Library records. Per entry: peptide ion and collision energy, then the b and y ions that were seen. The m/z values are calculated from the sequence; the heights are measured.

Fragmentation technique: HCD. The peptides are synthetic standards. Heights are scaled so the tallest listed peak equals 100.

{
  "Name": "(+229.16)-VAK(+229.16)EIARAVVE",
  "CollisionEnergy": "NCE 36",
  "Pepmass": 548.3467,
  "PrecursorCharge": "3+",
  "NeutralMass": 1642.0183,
  "peaks": [[148.060,35.4,"y1"],[247.129,50.0,"y2"],[329.239,37.5,"b1"],[379.270,18.8,"b3++"],[400.276,12.5,"b2"],[443.792,58.3,"b4++"],[500.334,72.9,"b5++"],[535.852,41.7,"b6++"],[622.382,25.0,"y9++"],[644.373,14.6,"y6"],[649.421,10.4,"b8++"],[657.901,100.0,"y10++"],[698.956,22.9,"b9++"],[748.490,6.2,"b10++"],[757.457,31.2,"y7"],[886.499,8.3,"y8"]]
}

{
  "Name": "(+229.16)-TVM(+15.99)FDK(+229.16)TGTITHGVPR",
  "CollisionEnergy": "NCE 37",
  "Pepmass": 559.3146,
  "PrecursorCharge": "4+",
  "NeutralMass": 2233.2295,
  "peaks": [[175.119,13.0,"y1"],[272.172,16.0,"y2"],[283.164,52.0,"y5++"],[331.218,9.0,"b1"],[333.688,16.0,"y6++"],[371.240,7.0,"y3"],[390.230,4.0,"y7++"],[428.262,100.0,"y4"],[430.286,28.0,"b2"],[440.754,2.0,"y8++"],[465.947,3.0,"y11+++"],[469.264,2.0,"y9++"],[519.788,1.0,"y10++"],[553.312,4.0,"y13+++"],[565.320,58.0,"y5"],[577.322,13.0,"b3"],[598.841,14.0,"b6++"],[602.324,5.0,"y14+++"],[622.006,2.0,"b13+++"],[635.347,2.0,"y15+++"],[649.365,10.0,"b7++"],[666.368,46.0,"y6"],[677.876,12.0,"b8++"],[698.417,6.0,"y11++"],[724.390,3.0,"b4"],[728.400,28.0,"b9++"],[755.931,5.0,"y12++"],[779.452,8.0,"y7"],[784.942,9.0,"b10++"],[829.465,5.0,"y13++"],[835.465,9.0,"b11++"],[839.417,5.0,"b5"],[880.500,4.0,"y8"],[937.521,6.0,"y9"],[1038.569,3.0,"y10"]]
}

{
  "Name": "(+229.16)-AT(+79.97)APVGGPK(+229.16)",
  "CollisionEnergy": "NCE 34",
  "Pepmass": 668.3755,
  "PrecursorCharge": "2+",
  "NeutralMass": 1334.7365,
  "peaks": [[301.207,39.0,"b1"],[376.276,7.0,"y1"],[392.250,4.0,"y6++"],[427.768,1.0,"y7++"],[482.221,35.0,"b2"],[530.350,19.0,"y3"],[553.258,20.0,"b3"],[587.371,45.0,"y4"],[686.440,8.0,"y5"],[749.380,4.0,"b5"],[783.493,100.0,"y6"],[806.401,3.0,"b6"],[854.530,72.0,"y7"],[863.423,2.0,"b7"]]
}

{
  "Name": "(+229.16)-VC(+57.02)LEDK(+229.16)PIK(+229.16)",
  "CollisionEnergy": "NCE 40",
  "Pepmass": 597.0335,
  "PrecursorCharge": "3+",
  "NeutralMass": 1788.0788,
  "peaks": [[329.239,30.0,"b1"],[376.276,44.0,"y1"],[472.339,100.0,"y4++"],[489.269,23.0,"b2"],[489.360,8.0,"y2"],[529.852,10.0,"y5++"],[586.413,68.0,"y3"],[594.374,7.0,"y6++"],[602.353,28.0,"b3"],[650.916,6.0,"y7++"],[707.412,6.0,"b8++"],[730.931,24.0,"y8++"],[846.423,70.0,"b5"],[943.670,4.0,"y4"],[1058.697,2.0,"y5"],[1187.740,2.0,"y6"],[1203.681,3.0,"b6"],[1460.855,3.0,"y8"]]
}

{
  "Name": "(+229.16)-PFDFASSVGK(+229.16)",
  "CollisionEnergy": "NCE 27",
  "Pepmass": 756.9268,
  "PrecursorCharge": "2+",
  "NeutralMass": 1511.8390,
  "peaks": [[376.276,12.0,"y1"],[433.297,30.0,"y2"],[474.291,11.0,"b2"],[532.366,8.0,"y3"],[589.318,100.0,"b3"],[619.398,11.0,"y4"],[706.430,18.0,"y5"],[736.387,15.0,"b4"],[777.467,18.0,"y6"],[807.424,13.0,"b5"],[894.456,6.0,"b6"],[924.535,53.0,"y7"],[981.488,3.0,"b7"],[1039.562,6.0,"y8"],[1080.556,5.0,"b8"],[1137.578,3.0,"b9"],[1186.631,2.0,"y9"]]
}

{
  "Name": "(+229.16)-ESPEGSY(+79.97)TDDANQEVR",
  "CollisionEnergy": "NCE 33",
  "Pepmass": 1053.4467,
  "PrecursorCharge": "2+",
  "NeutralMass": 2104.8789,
  "peaks": [[175.119,49.0,"y1"],[274.187,22.0,"y2"],[359.213,70.0,"b1"],[403.230,8.0,"y3"],[446.245,86.0,"b2"],[531.289,10.0,"y4"],[645.331,11.0,"y5"],[672.340,46.0,"b4"],[716.369,100.0,"y6"],[729.362,10.0,"b5"],[816.394,10.0,"b6"],[830.828,3.0,"y14++"],[831.396,55.0,"y7"],[874.344,6.0,"y15++"],[946.422,5.0,"y8"],[1047.470,7.0,"y9"],[1059.423,5.0,"b7"],[1160.471,4.0,"b8"],[1275.498,27.0,"b9"],[1377.532,4.0,"y11"],[1390.525,33.0,"b10"],[1434.553,24.0,"y12"],[1461.562,5.0,"b11"],[1575.605,3.0,"b12"],[1660.649,21.0,"y14"],[1747.681,10.0,"y15"],[1931.775,6.0,"b15"]]
}

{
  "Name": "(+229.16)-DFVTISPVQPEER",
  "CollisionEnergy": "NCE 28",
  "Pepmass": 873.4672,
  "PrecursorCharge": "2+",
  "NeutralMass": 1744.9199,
  "peaks": [[175.119,47.0,"y1"],[304.162,63.0,"y2"],[345.197,75.0,"b1"],[433.204,2.0,"y3"],[492.266,64.0,"b2"],[530.257,47.0,"y4"],[591.334,96.0,"b3"],[658.315,11.0,"y5"],[692.382,56.0,"b4"],[757.384,3.0,"y6"],[805.466,78.0,"b5"],[854.437,73.0,"y7"],[892.498,90.0,"b6"],[941.469,100.0,"y8"],[1054.553,35.0,"y9"],[1088.619,17.0,"b8"],[1155.600,71.0,"y10"],[1216.677,39.0,"b9"],[1254.669,30.0,"y11"],[1401.737,33.0,"y12"],[1442.773,17.0,"b11"],[1571.815,8.0,"b12"]]
}

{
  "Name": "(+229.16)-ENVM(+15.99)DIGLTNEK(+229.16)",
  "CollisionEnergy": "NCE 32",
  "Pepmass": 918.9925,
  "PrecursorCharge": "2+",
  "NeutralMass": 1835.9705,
  "peaks": [[359.213,56.2,"b1"],[376.276,65.6,"y1"],[473.256,53.1,"b2"],[505.318,21.9,"y2"],[572.324,56.2,"b3"],[619.361,40.6,"y3"],[719.360,12.5,"b4"],[720.409,46.9,"y4"],[833.493,18.8,"y5"],[834.386,56.2,"b5"],[890.514,93.8,"y6"],[947.471,18.8,"b6"],[1003.599,100.0,"y7"],[1117.576,9.4,"b8"],[1118.625,31.2,"y8"],[1218.624,3.1,"b9"],[1265.661,9.4,"y9"],[1332.667,3.1,"b10"],[1461.709,6.2,"b11"],[1478.772,6.2,"y11"]]
}

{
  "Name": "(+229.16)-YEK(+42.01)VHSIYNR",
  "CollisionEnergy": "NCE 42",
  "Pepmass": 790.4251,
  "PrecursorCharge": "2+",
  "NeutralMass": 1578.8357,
  "peaks": [[175.119,69.0,"y1"],[289.162,10.0,"y2"],[393.234,35.0,"b1"],[452.225,16.0,"y3"],[464.758,33.0,"b5++"],[508.274,33.0,"b6++"],[522.276,67.0,"b2"],[565.309,8.0,"y4"],[652.341,23.0,"y5"],[692.382,100.0,"b3"],[789.400,22.0,"y6"],[791.450,86.0,"b4"],[888.469,11.0,"y7"],[928.509,9.0,"b5"],[1058.574,8.0,"y8"],[1187.617,7.0,"y9"],[1405.731,10.0,"b9"]]
}